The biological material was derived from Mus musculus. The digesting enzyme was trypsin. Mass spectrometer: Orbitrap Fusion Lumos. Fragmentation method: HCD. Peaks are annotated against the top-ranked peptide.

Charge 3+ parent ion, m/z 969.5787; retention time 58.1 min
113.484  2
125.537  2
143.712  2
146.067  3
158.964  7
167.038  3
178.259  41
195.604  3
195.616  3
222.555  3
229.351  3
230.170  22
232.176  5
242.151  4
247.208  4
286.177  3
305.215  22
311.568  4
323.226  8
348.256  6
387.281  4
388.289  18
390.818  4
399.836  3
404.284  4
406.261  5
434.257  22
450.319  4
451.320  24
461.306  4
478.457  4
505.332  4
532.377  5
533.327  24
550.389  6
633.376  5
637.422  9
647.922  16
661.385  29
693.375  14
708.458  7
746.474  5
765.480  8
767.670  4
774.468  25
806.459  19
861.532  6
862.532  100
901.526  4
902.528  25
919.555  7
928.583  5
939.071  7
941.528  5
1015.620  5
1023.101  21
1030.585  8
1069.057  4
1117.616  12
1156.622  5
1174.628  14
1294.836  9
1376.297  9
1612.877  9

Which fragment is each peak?
y1 +K(+304.21) = 451.320, y2 +V = 550.389, y3 +S = 637.422, y4 +A = 708.458, y5 +G = 765.480, y6 +P = 862.532, y7 +K(+304.21) = 1294.836, y7 2+ = 647.922, y13 2+ = 939.071, b1 +(+304.21)-E = 434.257, b2 +V = 533.327, b3 +Q = 661.385, b4 +L = 774.468, b5 +Q = 902.528, b6 +Q = 1030.585, b7 +S = 1117.616, b12 = 1612.877, b13 2+ +K(+304.21) = 1023.101, y2-H2O = 532.377, b8-H2O = 1156.622, a1 = 406.261, a2 = 505.332, a4 = 746.474, internal QL = 242.151, whole tag = 305.215

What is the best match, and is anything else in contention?
1. (+304.21)-EVQLQQSGPELVK(+304.21)PGASVK(+304.21) [99%]

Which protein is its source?
Ig heavy chain V region AC38 205.12 (P06330), residues 1 to 19; number of other genes with the same peptide: 15.